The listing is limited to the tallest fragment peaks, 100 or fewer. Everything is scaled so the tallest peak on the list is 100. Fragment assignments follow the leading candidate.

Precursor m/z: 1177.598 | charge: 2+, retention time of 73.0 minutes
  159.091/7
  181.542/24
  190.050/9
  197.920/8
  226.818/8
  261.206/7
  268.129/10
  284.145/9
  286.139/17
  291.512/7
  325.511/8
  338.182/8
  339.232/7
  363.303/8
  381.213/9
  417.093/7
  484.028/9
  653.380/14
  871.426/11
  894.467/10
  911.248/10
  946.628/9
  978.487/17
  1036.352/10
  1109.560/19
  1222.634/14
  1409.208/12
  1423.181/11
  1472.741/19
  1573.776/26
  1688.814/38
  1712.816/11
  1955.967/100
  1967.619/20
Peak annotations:
338.182 → y2 +YR
894.467 → y7
1109.560 → y9 +NT
1222.634 → y10 +I
1472.741 → y12 +SY
1573.776 → y13 +T
1688.814 → y14 +D
1955.967 → y17 +PAV
978.487 → y17++
286.139 → b3 +TPS
268.129 → b3-H2O
381.213 → b4-H2O
Ranked matches:
  TPSLPAVDTSYINTSLIQDYR (0.90)
Explained intensity: 56% | Bond coverage: 9 of 20 | Species: Homo sapiens | Order not fixed by the main ion series: T1-S3, P5-V7, S10-Y11, N13-T14, S15-D19, Y20-R21

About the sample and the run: The sample derives from Homo sapiens. Recorded for this sample: strain: JVM2; material: nuclear protein extract; genotype: BioID2 only (control); treatment: doxycycline 0.1 ug/mL and biotin 50 uM; time: 24 h; extract: streptavidin pull-down of biotinylated proteins. Protease used: trypsin. Data were collected with HCD fragmentation on Orbitrap Fusion Lumos.